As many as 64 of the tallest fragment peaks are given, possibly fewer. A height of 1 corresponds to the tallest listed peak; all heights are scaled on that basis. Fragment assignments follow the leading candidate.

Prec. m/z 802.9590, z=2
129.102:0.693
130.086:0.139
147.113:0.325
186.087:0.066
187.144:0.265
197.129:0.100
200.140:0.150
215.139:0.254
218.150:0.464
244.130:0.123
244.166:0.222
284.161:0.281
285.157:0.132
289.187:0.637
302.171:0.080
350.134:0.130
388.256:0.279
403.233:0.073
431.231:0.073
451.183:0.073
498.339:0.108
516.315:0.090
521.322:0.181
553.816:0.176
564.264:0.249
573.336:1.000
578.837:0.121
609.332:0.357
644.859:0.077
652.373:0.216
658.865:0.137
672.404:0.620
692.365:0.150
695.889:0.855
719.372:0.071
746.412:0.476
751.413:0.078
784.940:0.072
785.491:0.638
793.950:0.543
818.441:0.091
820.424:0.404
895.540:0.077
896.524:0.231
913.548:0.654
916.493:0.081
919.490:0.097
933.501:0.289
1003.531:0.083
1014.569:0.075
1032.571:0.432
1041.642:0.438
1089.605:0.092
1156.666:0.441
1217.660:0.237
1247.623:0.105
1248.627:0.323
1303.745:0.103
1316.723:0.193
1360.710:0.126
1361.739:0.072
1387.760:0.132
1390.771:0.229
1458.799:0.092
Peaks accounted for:
147.113: y1 +K
218.150: y2 +A
289.187: y3 +A
388.256: y4 +V
516.315: y5 +Q
573.336: y6 +G
672.404: y7 +V
785.491: y8 +L
913.548: y9 +Q
1041.642: y10 +K
521.322: y10++
1156.666: y11 +D
578.837: y11++
1303.745: y12 +F
652.373: y12++
1390.771: y13 +S
695.889: y13++
746.412: y14++ +T
215.139: b2 +LT
302.171: b3 +S
564.264: b5 +FD
692.365: b6 +K
820.424: b7 +Q
933.501: b8 +L
1032.571: b9 +V
1089.605: b10 +G
1217.660: b11 +Q
609.332: b11++
1316.723: b12 +V
658.865: b12++
1387.760: b13 +A
1458.799: b14 +A
129.102: y1-H2O
130.086: y1-NH3
200.140: y2-H2O
896.524: y9-NH3
197.129: b2-H2O
284.161: b3-H2O
431.231: b4-H2O
1014.569: b9-H2O
187.144: a2
793.950: p-H2O++
186.087: internal GQ
244.130: internal DK
285.157: internal VGQ
350.134: internal SFD
451.183: internal TSFD
Candidate: LTSFDKQLVGQVAAK [0.99]
Chemical formula: C72H121N19O22
Monoisotopic mass: 1603.8934 Da
Precursor mass error: +6.3 ppm
Intensity explained: 88%
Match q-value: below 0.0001
Protein's organism: Cellulophaga lytica
Stretches of unproven order: none

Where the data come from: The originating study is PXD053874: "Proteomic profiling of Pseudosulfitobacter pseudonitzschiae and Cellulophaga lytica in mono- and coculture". The study's record names Cellulophaga lytica and Pseudosulfitobacter pseudonitzschiae. The sample: material: cells from agar colonies; medium: RMAR agar (1.2% agar). The sample was digested using trypsin. Mass spectrometer Orbitrap Exploris 480, fragmentation HCD.